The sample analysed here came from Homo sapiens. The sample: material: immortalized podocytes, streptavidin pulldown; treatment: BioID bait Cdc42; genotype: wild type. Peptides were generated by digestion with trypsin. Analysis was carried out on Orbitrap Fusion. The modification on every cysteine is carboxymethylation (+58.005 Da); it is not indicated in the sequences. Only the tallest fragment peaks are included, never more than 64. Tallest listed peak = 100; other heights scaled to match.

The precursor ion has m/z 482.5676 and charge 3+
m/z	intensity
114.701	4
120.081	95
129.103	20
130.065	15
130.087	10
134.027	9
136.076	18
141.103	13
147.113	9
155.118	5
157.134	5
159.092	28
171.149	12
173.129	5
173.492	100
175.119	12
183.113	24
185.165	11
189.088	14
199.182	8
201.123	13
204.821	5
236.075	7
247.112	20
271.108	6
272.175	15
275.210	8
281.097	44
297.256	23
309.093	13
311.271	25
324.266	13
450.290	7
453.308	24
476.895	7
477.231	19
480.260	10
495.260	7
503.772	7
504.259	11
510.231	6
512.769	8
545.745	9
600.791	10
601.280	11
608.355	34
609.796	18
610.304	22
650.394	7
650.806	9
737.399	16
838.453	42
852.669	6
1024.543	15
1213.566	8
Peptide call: FCIWTESAFRK, probability 99%
Calculated mass: 1444.6809 Da
Mass error: +0.0 ppm
Intensity explained: 39%
From protein: Large ribosomal subunit protein uL4 (RPL4, P36578)
Residues whose order the peaks leave open: F1-C2, S7-A8, F9-R10
Peak assignments: 120.081 imm. F, 129.103 y1-H2O+, 130.087 y1-NH3+, 147.113 y1+, 159.092 imm. W, 281.097 a2+, 309.093 b2+, 450.290 y3+, 476.895 precursor-NH3+++, 504.259 y8-NH3++, 512.769 y8++, 608.355 y5+, 737.399 y6+, 838.453 y7+, 1024.543 y8+